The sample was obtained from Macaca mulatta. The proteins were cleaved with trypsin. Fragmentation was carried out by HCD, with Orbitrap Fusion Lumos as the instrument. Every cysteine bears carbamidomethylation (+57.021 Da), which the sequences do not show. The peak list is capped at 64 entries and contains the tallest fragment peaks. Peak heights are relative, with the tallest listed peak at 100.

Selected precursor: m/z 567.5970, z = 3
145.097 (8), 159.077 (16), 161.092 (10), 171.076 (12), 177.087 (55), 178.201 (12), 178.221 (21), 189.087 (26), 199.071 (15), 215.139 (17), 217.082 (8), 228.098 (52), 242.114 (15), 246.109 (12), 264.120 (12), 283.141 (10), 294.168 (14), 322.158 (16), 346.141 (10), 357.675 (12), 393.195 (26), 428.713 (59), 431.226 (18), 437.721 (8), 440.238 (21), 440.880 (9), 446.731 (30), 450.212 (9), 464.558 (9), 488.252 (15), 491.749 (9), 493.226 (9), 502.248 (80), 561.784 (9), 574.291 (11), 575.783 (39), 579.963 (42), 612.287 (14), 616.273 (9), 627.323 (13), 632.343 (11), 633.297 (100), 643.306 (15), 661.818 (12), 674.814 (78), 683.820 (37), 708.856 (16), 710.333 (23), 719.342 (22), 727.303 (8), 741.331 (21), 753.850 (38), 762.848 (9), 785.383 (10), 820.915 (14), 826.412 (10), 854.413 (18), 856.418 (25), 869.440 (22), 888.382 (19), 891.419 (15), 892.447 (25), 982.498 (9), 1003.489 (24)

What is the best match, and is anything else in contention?
HRHPDAAAFFDTASTG, 99%

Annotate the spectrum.
y2 at 177.087; y3 at 264.120; b2 at 294.168; b3 at 431.226; b5 at 643.306; b5^2 at 322.158; b6^2 at 357.675; b7 at 785.383; b7^2 at 393.195; b8 at 856.418; b8^2 at 428.713; b9 at 1003.489; b9^2 at 502.248; b10^2 at 575.783; b11^2 at 633.297; b12^2 at 683.820; b13^2 at 719.342; b14^2 at 762.848; y2-H2O at 159.077; y3-H2O at 246.109; b12-H2O^2 at 674.814; b13-H2O^2 at 710.333; b14-H2O^2 at 753.850; internal-ST-CO at 161.092; internal-ST-H2O at 171.076; internal-ST at 189.087; internal-DT-H2O at 199.071; internal-DT at 217.082

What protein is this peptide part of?
Fibrinogen alpha chain (EGK_16176, G7MS63), residues 491 to 506; it is shared, with other genes numbering 2.

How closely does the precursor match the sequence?
Against the calculated m/z of 567.5974, the error is -0.7 ppm.

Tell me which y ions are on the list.
y2 and y3.

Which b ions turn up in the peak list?
b2, b3, b5, b6, b7, b8, b9, b10, b11, b12, b13 and b14.